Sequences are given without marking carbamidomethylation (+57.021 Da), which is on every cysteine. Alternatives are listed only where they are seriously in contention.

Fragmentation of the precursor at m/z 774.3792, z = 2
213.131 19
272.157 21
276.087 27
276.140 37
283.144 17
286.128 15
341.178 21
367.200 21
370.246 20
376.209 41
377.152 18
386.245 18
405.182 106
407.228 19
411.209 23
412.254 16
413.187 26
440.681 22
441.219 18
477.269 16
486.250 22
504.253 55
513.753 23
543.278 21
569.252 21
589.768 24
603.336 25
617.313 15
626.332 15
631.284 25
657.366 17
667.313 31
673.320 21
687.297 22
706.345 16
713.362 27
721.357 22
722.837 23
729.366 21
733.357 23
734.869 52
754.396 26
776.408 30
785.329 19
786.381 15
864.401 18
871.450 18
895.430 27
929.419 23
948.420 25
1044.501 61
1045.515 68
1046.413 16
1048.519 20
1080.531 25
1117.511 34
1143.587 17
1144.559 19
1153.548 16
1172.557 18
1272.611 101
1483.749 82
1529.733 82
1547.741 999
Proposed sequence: M(ox)KEVYEYSNQLK
Confidence in the match: strong, 90%
PTMs: oxidation on M1 | Elemental formula: C68H106N16O23S | Theoretical neutral mass: 1546.7337 Da | Mass error: +6.5 ppm | Bond coverage: 4 of 11 | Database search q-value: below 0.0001 | Organism: Brucella abortus | Observed mass: 1546.744 Da | Order taken from the database: M1-K2, E6-K12
Assignments:
213.131 19 n/a
272.157 21 n/a
276.087 27 n/a
276.140 37 b2
283.144 17 n/a
286.128 15 n/a
341.178 21 n/a
367.200 21 n/a
370.246 20 y3-H2O
376.209 41 n/a
377.152 18 n/a
386.245 18 n/a
405.182 106 b3
407.228 19 n/a
411.209 23 n/a
412.254 16 n/a
413.187 26 n/a
440.681 22 n/a
441.219 18 y7^2
477.269 16 n/a
486.250 22 n/a
504.253 55 b4
513.753 23 y8-H2O^2
543.278 21 n/a
569.252 21 n/a
589.768 24 n/a
603.336 25 n/a
617.313 15 n/a
626.332 15 n/a
631.284 25 n/a
657.366 17 n/a
667.313 31 b5
673.320 21 n/a
687.297 22 n/a
706.345 16 n/a
713.362 27 n/a
721.357 22 n/a
722.837 23 n/a
729.366 21 n/a
733.357 23 n/a
734.869 52 n/a
754.396 26 n/a
776.408 30 n/a
785.329 19 n/a
786.381 15 n/a
864.401 18 y7-NH3
871.450 18 n/a
895.430 27 n/a
929.419 23 n/a
948.420 25 n/a
1044.501 61 y8
1045.515 68 n/a
1046.413 16 n/a
1048.519 20 n/a
1080.531 25 n/a
1117.511 34 n/a
1143.587 17 y9
1144.559 19 n/a
1153.548 16 n/a
1172.557 18 n/a
1272.611 101 y10
1483.749 82 n/a
1529.733 82 n/a
1547.741 999 precursor

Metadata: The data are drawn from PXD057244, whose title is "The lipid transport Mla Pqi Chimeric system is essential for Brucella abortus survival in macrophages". The origin of the sample is Brucella abortus. The study characterises Mpc, a lipid transport complex with homology to the Mla and Pqi systems, in Brucella abortus, looking at its roles in envelope stress tolerance, macrophage survival and outer membrane vesicle lipid composition. This proteomics dataset is a Strep-tag pull-down of MpcA from a strain carrying chromosomal MpcA-StrepTag, used to identify its interaction partners. Experimental condition: material: cell lysate; extract: Strep-tag affinity pull-down of MpcA (MagStrep XT beads). Protein cleavage by trypsin. The measurements were made on timsTOF Pro.